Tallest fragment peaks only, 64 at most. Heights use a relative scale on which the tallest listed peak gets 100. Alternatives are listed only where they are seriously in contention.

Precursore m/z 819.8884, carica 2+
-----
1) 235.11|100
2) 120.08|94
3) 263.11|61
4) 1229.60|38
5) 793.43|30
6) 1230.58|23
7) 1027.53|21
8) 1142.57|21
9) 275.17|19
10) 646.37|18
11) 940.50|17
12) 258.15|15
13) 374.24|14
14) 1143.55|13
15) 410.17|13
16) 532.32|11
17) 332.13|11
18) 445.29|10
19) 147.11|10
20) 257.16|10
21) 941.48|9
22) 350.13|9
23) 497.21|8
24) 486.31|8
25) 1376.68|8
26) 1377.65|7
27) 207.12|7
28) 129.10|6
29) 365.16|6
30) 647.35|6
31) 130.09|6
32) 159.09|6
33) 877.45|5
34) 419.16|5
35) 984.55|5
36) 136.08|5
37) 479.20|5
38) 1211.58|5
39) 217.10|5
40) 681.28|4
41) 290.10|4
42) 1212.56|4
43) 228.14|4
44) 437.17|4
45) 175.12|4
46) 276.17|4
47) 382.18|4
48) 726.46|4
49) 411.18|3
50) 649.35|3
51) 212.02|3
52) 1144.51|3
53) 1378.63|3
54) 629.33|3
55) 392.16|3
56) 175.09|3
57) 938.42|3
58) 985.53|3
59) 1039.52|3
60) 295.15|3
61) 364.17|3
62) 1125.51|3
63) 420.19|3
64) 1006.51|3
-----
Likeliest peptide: DFFSDSFFNSAVQK (secure, 99%)
Modifications: none; Formula: C76H103N17O24; Theoretical neutral mass: 1637.7362 Da; Explained intensity: 70%; Bond coverage: 10 of 13; Neutral mass: 1637.762 Da; Specificity: one end was not made by the enzyme; Stretches of unproven order: D1-F2, F8-N9, S10-A11
Annotation: 120.08 immonium F | 129.10 y1-18 | 130.09 y1-17 | 147.11 y1 | 228.14 int(VQ) | 235.11 a2 | 257.16 y2-18 | 258.15 y2-17 | 263.11 b2 | 275.17 y2 | 290.10 int(SDS) | 295.15 int(FF) | 374.24 y3 | 382.18 a3 | 392.16 b3-18 | 410.17 b3 | 437.17 int(FSDS) | 479.20 b4-18 | 497.21 b4 | 532.32 y5 | 793.43 y7 | 940.50 y8 | 1027.53 y9 | 1142.57 y10 | 1211.58 y11-18 | 1212.56 y11-17 | 1229.60 y11

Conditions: Sample organism: Homo sapiens. The sample: strain: HK-2; material: cells. Proteins were proteolysed with trypsin. Spectra from Q Exactive, fragmentation method HCD.